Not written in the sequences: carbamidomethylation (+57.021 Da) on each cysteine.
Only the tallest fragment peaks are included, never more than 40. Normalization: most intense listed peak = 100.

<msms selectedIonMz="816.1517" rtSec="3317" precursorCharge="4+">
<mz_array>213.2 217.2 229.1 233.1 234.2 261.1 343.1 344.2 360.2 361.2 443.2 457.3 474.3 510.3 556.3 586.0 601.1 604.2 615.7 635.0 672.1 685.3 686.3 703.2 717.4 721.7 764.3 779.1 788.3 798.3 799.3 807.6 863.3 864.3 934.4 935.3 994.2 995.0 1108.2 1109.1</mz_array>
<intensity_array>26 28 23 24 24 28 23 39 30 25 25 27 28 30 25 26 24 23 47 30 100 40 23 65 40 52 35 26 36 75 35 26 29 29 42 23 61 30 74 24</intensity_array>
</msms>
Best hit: HVSMELGGHAPLIVDEDADIDLAVEQAMASK 0.90
Mods: none | Precursor mass error: +2.6 ppm | Explained intensity: 40% | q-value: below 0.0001 | Protein's organism: Bacillus subtilis
Ions assigned: y(2) at 234.2, b(10) 2+ at 510.3, b(17) 3+ at 601.1, b(12) 2+ at 615.7, b(13) 2+ at 672.1, b(14) 2+ at 721.7, y(7) at 764.3, b(15) 2+ at 779.1, y(8) at 863.3, y(9) at 934.4, y(9) 13C at 935.3, b(19) 2+ at 994.2, b(21) 2+ at 1108.2

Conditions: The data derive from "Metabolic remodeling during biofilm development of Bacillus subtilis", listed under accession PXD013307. The sample under study is from Bacillus subtilis subsp. subtilis NCIB 3610 = ATCC 6051 = DSM 10. Conditions of this sample: strain: NCIB 3610; material: pellicle biofilm cells; time: 28 h. Proteins were subjected to digestion with trypsin. Method used for fragmentation: HCD. Low-resolution MS/MS; allow 0.5 m/z on fragment masses.